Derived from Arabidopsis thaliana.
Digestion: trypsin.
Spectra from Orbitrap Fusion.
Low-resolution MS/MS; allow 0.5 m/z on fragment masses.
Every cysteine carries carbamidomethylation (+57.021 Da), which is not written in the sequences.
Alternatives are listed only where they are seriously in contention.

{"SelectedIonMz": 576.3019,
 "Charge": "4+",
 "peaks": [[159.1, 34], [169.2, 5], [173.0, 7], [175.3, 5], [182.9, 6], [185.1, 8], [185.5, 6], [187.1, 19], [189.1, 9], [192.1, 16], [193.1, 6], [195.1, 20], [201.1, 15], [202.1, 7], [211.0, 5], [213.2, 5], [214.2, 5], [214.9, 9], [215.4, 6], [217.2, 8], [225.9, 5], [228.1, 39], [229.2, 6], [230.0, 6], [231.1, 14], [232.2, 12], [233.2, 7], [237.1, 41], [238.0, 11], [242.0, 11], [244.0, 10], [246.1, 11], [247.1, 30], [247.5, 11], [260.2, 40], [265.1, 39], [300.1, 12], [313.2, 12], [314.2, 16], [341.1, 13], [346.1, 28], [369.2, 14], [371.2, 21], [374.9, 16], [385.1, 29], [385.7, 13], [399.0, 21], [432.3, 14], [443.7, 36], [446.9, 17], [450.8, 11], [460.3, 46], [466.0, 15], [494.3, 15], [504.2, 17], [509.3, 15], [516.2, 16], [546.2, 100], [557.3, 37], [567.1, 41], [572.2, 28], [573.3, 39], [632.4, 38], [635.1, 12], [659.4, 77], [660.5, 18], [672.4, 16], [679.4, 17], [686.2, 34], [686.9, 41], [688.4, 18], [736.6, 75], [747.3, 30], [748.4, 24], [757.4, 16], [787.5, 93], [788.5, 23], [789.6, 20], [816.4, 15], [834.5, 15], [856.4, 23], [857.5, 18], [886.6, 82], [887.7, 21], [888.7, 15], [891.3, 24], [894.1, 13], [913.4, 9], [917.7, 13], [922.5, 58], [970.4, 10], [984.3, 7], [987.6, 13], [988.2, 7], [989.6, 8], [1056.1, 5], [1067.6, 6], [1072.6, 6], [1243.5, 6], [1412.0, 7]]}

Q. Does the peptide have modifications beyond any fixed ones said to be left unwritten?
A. No.

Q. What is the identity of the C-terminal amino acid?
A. Residue: lysine (K).

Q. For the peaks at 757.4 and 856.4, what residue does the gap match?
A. The residue mass of valine (V) is 99.1, which matches the gap of 99.0.

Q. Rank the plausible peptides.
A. KIESVAEVKEEEPSDGAMLIK
Posterior probability: 0.99

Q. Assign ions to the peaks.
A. b2 or y2-H2O = 242.0 | y2 = 260.2 | b3 = 371.2 | y4 = 504.2 | y14+++ = 516.2 | b5 or b10++ = 557.3 | y6 = 632.4 | b12++ = 686.9 | y7 = 747.3 | b7 = 757.4 | y8-H2O = 816.4 | y8 = 834.5 | b8 = 856.4 | y9-H2O = 913.4